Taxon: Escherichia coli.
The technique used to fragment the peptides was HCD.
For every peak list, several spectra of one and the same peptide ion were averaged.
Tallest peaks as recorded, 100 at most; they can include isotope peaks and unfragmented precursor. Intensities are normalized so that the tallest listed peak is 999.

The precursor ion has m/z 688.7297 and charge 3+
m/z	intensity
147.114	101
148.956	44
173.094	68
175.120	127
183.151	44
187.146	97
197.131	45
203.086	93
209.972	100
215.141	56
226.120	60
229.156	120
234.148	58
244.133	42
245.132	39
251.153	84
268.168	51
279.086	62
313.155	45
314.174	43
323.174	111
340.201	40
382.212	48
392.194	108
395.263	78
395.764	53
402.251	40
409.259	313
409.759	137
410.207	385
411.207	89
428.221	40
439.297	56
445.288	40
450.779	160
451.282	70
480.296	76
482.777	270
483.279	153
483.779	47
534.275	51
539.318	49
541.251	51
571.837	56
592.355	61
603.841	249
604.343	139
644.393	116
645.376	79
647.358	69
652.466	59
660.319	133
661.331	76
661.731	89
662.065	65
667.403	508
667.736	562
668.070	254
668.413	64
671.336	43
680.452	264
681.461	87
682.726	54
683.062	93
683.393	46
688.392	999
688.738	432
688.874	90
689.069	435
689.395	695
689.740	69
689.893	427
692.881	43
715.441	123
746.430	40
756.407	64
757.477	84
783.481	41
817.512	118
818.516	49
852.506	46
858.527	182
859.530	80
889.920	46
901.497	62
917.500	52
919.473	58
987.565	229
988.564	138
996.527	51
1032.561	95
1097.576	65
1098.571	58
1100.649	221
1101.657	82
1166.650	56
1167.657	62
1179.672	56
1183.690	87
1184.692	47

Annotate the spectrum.
175.120,y1 +R
402.251,y3 +LN
644.393,y5 +NK
757.477,y6 +I
858.527,y7 +T
987.565,y8 +E
1100.649,y9 +I
692.881,y11²⁺ +HM[Oxidation]
215.141,b2 +TI
680.452,b6
817.512,b7 +H
409.259,b7²⁺
482.777,b8²⁺ +M[Oxidation]
539.318,b9²⁺ +I
603.841,b10²⁺ +E
1183.690,y10-CH4SO
197.131,b2-H2O
187.146,a2
652.466,a6
667.403,prec-CH4SO³⁺
682.726,prec-H2O³⁺
683.062,prec-NH3³⁺
688.738,prec³⁺
409.759,b7²⁺ M+1
483.279,b8²⁺ M+1
483.779,b8²⁺ M+2
604.343,b10²⁺ M+1
667.736,prec-CH4SO³⁺ M+1
668.070,prec-CH4SO³⁺ M+2
668.413,prec-CH4SO³⁺ M+3
681.461,b6 M+1
683.393,prec-NH3³⁺ M+1
689.069,prec³⁺ M+1
689.395,prec³⁺ M+2
689.740,prec³⁺ M+3
818.516,b7 M+1
859.530,y7 M+1
988.564,y8 M+1
1101.657,y9 M+1
1184.692,y10-CH4SO M+1

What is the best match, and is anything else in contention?
TIRIPVHM[Oxidation]IETINKLNR
Confidence: very strong, 99%

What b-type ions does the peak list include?
b2, b6, b7, b8, b9 and b10.

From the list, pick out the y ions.
y1, y3, y5, y6, y7, y8, y9 and y11.

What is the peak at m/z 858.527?
The signal at m/z 858.527 is annotated y7: the last 7 residues (TINKLNR), charge 1+.

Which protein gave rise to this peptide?
RNA polymerase sigma factor RpoD (rpoD, P00579), residues 449 to 465.